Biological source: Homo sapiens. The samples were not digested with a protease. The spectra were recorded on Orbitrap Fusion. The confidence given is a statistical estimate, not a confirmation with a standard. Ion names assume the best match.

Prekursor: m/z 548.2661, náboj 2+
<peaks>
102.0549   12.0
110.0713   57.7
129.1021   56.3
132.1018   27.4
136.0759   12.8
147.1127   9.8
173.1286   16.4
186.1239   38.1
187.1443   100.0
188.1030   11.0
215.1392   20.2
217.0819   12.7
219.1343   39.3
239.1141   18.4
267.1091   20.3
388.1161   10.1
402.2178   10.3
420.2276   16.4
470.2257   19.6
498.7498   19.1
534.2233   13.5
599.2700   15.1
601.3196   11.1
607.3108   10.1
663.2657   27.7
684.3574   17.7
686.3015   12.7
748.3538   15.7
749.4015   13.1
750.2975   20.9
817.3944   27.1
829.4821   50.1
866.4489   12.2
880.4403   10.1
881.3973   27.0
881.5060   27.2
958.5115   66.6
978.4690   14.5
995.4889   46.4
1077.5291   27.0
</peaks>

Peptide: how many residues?
It has 9 residues.

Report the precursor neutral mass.
Applying (m/z − 1.00728) × 2 yields 1094.518 Da.

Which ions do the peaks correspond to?
132.10 [y1]; 219.13 [y2]; 881.40 [y7]; 215.14 [b2]; 601.32 [b5]; 748.35 [b6]; 817.39 [y7-CH4SO]; 684.36 [b6-CH4SO]; 187.14 [a2]; 534.22 [internal-KEEM(ox)]; 102.05 [imm(E)]

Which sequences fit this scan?
TLKEEM(ox)ESL (very high, 99%)

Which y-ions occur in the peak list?
y1, y2 and y7.

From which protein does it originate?
CTTNBP2 N-terminal-like protein (CTTNBP2NL, Q9P2B4), residues 262 to 270.

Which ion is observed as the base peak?
m/z 187.1443, ion a2, the first 2 residues (TL), charge 1+, minus CO.